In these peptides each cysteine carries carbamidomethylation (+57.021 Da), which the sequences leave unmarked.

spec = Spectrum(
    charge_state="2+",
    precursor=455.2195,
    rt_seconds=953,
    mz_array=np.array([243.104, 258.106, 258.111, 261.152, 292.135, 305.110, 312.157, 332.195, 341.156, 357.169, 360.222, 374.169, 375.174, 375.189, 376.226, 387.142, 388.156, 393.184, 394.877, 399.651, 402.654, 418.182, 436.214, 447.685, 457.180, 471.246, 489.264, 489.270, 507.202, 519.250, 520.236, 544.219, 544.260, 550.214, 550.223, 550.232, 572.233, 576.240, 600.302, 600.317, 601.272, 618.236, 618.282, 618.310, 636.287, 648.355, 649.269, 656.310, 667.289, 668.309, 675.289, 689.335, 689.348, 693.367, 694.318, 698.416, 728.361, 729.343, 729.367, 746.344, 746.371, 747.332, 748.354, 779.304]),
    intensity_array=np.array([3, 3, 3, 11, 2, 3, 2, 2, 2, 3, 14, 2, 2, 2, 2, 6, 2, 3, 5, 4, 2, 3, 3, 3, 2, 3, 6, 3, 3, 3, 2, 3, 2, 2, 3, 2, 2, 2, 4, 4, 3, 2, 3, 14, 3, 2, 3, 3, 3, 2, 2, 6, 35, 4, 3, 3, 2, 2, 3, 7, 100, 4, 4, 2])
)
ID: YGAEEVNK (prob. 99%)
Formula: C39H60N10O15 | Mass error: +0.5 ppm | Bonds covered: 6 of 7 | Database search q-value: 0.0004 | Protein match: Acetate--CoA ligase (NEF87_005086, A0ABY6HZQ2) | Residues: 380-387 | Protein's organism: Candidatus Lokiarchaeum | Neutral mass: 908.424 Da | Order taken from the database: N7-K8
Fragment matches:
y(7) 746.371
y(6) 689.348
y(3) 360.222
y(5) 618.310
y(2) 261.152
y(4) 489.264
y(5)-H2O 600.302
y(5)-NH3 601.272
int. GAE 258.106
y(7)-H2O 728.361
b(5) 550.214
y(7)-NH3 729.343

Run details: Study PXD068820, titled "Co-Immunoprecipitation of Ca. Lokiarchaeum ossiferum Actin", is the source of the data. Source organism: Candidatus Lokiarchaeum ossiferum. The sample: material: formaldehyde-crosslinked cell lysate; treatment: anti-Lokiactin antibody pull-down; extract: immunoprecipitation, on-bead digest. Digestion of the proteins employed trypsin. Spectra were acquired on timsTOF HT.